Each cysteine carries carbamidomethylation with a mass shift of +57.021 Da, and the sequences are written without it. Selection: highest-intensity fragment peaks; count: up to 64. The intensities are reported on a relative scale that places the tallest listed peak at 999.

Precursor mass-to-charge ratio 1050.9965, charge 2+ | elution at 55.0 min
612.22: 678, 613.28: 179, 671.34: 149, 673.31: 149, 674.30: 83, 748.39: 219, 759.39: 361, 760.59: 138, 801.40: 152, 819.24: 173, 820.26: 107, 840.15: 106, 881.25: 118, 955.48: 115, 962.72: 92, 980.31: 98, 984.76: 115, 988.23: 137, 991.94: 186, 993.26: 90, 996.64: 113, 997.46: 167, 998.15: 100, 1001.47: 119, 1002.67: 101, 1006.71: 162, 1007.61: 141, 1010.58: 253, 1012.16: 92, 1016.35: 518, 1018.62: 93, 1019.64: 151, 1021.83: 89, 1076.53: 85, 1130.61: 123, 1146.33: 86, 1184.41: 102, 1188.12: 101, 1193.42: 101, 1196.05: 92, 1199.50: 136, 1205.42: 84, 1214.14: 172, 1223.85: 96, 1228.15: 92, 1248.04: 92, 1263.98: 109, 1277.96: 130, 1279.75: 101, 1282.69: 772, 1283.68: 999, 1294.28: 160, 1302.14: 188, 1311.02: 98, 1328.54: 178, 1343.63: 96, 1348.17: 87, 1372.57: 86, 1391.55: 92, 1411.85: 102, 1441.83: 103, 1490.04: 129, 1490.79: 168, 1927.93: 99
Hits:
* (fo)-STGSASTAGAPPSELFPGPGER (0.35)
What each peak is:
612.22: 678 = y6, 613.28: 179 = y6 M+1, 671.34: 149 = ?, 673.31: 149 = b8-H2O, 674.30: 83 = b8-H2O M+1, 748.39: 219 = b9, 759.39: 361 = y7, 760.59: 138 = ?, 801.40: 152 = b10-H2O, 819.24: 173 = b10, 820.26: 107 = b10 M+1, 840.15: 106 = ?, 881.25: 118 = ?, 955.48: 115 = ?, 962.72: 92 = ?, 980.31: 98 = ?, 984.76: 115 = ?, 988.23: 137 = ?, 991.94: 186 = ?, 993.26: 90 = ?, 996.64: 113 = ?, 997.46: 167 = ?, 998.15: 100 = ?, 1001.47: 119 = y9, 1002.67: 101 = ?, 1006.71: 162 = ?, 1007.61: 141 = ?, 1010.58: 253 = ?, 1012.16: 92 = ?, 1016.35: 518 = ?, 1018.62: 93 = ?, 1019.64: 151 = ?, 1021.83: 89 = ?, 1076.53: 85 = ?, 1130.61: 123 = ?, 1146.33: 86 = ?, 1184.41: 102 = ?, 1188.12: 101 = ?, 1193.42: 101 = ?, 1196.05: 92 = ?, 1199.50: 136 = ?, 1205.42: 84 = ?, 1214.14: 172 = ?, 1223.85: 96 = ?, 1228.15: 92 = ?, 1248.04: 92 = ?, 1263.98: 109 = ?, 1277.96: 130 = ?, 1279.75: 101 = ?, 1282.69: 772 = y12, 1283.68: 999 = ?, 1294.28: 160 = ?, 1302.14: 188 = ?, 1311.02: 98 = ?, 1328.54: 178 = ?, 1343.63: 96 = ?, 1348.17: 87 = ?, 1372.57: 86 = ?, 1391.55: 92 = ?, 1411.85: 102 = ?, 1441.83: 103 = ?, 1490.04: 129 = ?, 1490.79: 168 = ?, 1927.93: 99 = ?

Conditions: The study's record names Mus musculus and Rattus norvegicus. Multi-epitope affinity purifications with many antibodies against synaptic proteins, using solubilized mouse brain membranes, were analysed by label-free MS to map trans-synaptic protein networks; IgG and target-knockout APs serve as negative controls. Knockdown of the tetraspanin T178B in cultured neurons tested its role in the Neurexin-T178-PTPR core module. Protease: trypsin. Low-resolution MS/MS; allow 0.5 m/z on fragment masses.